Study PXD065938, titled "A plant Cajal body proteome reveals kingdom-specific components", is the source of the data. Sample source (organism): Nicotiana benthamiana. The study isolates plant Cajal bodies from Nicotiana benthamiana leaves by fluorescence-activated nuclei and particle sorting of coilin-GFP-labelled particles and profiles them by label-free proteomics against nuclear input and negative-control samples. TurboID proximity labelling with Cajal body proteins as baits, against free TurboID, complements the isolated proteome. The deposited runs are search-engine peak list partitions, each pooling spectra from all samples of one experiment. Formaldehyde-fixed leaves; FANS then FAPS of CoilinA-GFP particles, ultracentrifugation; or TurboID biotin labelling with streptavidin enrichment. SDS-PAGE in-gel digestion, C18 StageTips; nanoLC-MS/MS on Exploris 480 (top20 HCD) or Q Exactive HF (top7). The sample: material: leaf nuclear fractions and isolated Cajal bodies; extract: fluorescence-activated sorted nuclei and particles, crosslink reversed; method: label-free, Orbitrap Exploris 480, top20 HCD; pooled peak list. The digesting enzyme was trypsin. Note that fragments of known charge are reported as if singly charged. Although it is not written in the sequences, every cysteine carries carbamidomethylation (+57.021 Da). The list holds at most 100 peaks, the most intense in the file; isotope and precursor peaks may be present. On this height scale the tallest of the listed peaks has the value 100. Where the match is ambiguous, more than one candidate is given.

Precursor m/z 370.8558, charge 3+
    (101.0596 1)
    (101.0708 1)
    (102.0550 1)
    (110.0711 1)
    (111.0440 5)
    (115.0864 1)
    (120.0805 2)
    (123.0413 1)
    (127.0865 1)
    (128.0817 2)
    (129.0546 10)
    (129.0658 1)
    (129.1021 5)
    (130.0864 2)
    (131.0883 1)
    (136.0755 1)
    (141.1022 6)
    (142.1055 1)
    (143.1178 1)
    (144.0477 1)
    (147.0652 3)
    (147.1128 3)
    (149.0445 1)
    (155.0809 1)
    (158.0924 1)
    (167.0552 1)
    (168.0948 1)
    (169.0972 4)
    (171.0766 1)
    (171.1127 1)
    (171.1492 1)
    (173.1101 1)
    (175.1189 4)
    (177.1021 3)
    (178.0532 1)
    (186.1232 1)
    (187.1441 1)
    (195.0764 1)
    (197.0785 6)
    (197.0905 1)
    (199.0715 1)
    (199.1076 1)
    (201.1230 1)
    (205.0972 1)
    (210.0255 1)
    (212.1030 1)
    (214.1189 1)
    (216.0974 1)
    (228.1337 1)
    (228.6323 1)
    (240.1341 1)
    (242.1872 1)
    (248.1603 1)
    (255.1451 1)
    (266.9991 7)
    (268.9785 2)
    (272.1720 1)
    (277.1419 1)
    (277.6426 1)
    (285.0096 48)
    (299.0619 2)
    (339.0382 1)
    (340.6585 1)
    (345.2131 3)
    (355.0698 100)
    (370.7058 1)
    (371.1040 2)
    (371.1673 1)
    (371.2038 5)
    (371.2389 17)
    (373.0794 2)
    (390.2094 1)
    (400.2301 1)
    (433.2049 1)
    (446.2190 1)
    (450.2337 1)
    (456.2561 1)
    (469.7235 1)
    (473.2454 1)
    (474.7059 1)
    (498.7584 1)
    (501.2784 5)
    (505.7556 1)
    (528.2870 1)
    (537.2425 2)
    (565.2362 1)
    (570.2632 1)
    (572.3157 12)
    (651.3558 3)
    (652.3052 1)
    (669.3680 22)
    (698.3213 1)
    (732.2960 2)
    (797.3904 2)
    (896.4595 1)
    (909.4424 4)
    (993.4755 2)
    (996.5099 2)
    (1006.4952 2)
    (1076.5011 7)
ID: NPARPDDPTK
Estimated confidence: 90%
Not ruled out: none
Modifications: none | Calculated monoisotopic mass: 1109.5465 Da | Cleavages seen: 5 of 9 | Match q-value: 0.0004 | Observed mass: 1109.546 Da | Stretches of unproven order: A3-D7
Assigned peaks:
129.10,y_1-H2O
345.21,y_3
147.11,y_1
996.51,y_9
130.09,y_1-NH3
450.23,y_8++
255.15,a_3
498.76,y_9++
248.16,y_2
195.08,b_2-NH3
212.10,b_2
173.11,y_3++